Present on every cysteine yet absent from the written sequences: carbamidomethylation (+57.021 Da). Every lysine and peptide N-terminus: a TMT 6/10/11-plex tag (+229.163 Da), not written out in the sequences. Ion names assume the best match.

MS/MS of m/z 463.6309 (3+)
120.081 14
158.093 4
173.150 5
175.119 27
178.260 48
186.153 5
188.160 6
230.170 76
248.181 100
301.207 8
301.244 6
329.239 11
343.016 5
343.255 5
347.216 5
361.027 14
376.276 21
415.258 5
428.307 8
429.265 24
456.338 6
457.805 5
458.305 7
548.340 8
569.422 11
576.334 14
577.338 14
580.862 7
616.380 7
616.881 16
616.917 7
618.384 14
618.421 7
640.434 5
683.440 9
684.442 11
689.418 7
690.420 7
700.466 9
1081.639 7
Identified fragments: 120.08 = immonium F; 158.09 = y1-NH3; 175.12 = y1; 230.17 = intact tag; 301.21 = b1; 429.27 = b2; 548.34 = a3; 576.33 = b3; 683.44 = y4-NH3; 689.42 = b4; 700.47 = y4
Assignment: AQFLPAKR (confidence 0.99)
Modified residues: only the fixed ones
Matched intensity: 35%
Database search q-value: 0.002
Residues whose order the peaks leave open: P5-K7

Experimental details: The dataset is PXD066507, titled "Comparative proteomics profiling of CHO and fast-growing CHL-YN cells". The sample is from Cricetulus griseus. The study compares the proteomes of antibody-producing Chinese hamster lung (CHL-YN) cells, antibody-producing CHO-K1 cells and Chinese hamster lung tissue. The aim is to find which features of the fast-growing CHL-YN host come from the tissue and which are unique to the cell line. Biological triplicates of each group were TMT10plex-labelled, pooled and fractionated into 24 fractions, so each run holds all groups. Conditions of this sample: tmt channels: CHO-K1-IgG cells, CHL-YN-IgG cells, lung tissue (triplicates); fraction: 23. Proteins were proteolysed with trypsin. Mass spectrometer: Orbitrap Fusion Lumos. Fragmentation method: HCD.